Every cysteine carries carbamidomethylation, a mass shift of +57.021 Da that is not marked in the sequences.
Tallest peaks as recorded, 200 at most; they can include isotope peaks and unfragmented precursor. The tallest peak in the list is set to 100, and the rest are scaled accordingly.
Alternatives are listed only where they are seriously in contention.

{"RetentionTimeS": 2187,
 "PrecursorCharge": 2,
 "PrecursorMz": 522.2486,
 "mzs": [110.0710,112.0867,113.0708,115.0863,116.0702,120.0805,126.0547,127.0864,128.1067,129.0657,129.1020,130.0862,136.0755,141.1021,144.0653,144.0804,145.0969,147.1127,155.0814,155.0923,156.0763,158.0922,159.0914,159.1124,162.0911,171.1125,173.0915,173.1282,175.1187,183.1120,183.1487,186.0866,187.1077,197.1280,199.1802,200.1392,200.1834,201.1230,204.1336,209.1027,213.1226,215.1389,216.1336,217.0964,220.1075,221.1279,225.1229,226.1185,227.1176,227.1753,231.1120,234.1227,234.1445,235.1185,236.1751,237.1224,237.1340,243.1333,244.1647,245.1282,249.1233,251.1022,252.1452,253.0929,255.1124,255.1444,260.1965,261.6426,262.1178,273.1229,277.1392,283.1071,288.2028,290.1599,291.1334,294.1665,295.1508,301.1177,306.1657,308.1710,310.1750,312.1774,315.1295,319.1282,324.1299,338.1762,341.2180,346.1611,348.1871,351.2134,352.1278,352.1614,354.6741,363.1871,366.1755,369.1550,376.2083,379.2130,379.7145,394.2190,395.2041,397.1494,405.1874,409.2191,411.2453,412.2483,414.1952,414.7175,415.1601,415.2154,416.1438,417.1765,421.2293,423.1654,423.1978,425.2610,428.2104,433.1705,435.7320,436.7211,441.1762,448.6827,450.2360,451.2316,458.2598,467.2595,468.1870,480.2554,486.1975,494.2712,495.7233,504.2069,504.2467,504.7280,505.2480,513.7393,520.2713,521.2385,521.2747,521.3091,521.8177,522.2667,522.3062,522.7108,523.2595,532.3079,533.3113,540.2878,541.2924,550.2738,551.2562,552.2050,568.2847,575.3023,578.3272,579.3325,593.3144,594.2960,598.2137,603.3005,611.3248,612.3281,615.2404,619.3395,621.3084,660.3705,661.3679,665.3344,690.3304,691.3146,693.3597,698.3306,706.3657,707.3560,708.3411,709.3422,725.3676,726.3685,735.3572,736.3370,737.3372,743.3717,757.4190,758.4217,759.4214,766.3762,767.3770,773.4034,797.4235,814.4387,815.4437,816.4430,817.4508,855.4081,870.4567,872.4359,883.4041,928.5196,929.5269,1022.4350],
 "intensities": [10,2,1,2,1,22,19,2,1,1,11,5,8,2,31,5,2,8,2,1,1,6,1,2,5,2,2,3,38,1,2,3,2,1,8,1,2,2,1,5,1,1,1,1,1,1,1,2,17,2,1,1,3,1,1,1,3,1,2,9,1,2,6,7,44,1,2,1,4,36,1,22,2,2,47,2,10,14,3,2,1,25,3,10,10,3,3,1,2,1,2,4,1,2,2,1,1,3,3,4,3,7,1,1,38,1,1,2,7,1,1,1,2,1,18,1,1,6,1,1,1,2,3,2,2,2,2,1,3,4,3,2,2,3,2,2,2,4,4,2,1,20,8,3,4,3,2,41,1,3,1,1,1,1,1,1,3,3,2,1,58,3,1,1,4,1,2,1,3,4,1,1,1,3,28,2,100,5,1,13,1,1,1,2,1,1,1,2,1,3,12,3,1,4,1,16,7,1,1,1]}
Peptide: (ac)-EFNAEVHR
Conf.: confident, 99%
Alternative assignments: nothing close
Elemental formula: C45H66N14O15; Precursor mass error: -0.5 ppm; Backbone bonds with an ion: 7 of 7; Protein match: Large ribosomal subunit protein uL18 (RPL5, P46777); Observed mass: 1042.483 Da; Order not shown by the fragments: none
Annotation:
ion	m/z
Imm-H	110.07
Imm-R-NH3	112.09
Imm-F	120.08
a1	144.07
y1-NH3	158.09
y1	175.12
internal NA	186.09
internal FN-CO	234.12
internal VH	237.13
y4-H2O^2	261.64
internal FN	262.12
a2	291.13
y2-H2O	294.17
y2-NH3	295.15
b2-H2O	301.12
y5^2	306.17
y2	312.18
internal NAE	315.13
b2	319.13
y6-NH3^2	354.67
y6^2	363.19
internal EVH	366.18
y3-NH3	394.22
y3	411.25
y3+i	412.25
internal NAEV	414.20
b3-H2O	415.16
b3-NH3	416.14
y7-NH3^2	428.21
b3	433.17
y7^2	436.72
b4-H2O	486.20
b4	504.21
p-NH3^2	513.74
y4	540.29
y4+i	541.29
y5-H2O	593.31
y5-NH3	594.30
y5	611.32
y5+i	612.33
b5-H2O	615.24
y6-H2O	707.36
y6-NH3	708.34
y6-NH3+i	709.34
y6	725.37
y6+i	726.37
y7-NH3	855.41
y7	872.44

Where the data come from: Organism of origin: Homo sapiens. The sample: clinical group: histologically normal; time: adult; material: testis; extract: SDS-PAGE gel protein fractionation; method: gel fractionation, LTQ Orbitrap Elite; fraction: 17. The protease used was trypsin. For these spectra the fragmentation method was HCD.